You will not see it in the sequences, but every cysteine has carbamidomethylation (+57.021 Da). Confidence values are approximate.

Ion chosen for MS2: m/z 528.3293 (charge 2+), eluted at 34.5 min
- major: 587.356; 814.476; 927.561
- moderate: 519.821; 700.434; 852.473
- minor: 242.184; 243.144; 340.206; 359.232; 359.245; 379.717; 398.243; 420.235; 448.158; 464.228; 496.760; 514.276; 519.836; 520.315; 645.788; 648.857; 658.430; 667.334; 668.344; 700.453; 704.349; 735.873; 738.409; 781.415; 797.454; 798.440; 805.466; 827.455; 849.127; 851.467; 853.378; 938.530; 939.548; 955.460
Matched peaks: y3 +IAR at 359.245, y5 +VE at 587.356, y6 +I at 700.434, y7 +N at 814.476, y8 +L at 927.561, b2 +KL at 242.184, y7-NH3 at 797.454, b6-H2O 2+ at 340.206, p-NH3 2+ at 519.821
Assignment: KLNIVEIAR, 99%
Chemical formula: C47H86N14O13
Monoisotopic mass: 1054.6499 Da
Backbone bonds with an ion: 5 of 8
Protein's organism: Candidatus Lokiarchaeum
Neutral mass: 1054.644 Da
Residues the ladder does not order: V5-E6, I7-R9

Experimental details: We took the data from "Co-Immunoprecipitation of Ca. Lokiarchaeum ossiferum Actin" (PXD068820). The material is from Candidatus Lokiarchaeum ossiferum. Conditions of this sample: material: formaldehyde-crosslinked cell lysate; treatment: anti-Lokiactin antibody pull-down; extract: immunoprecipitation, on-bead digest. The sample was digested using trypsin. These spectra were measured on timsTOF HT.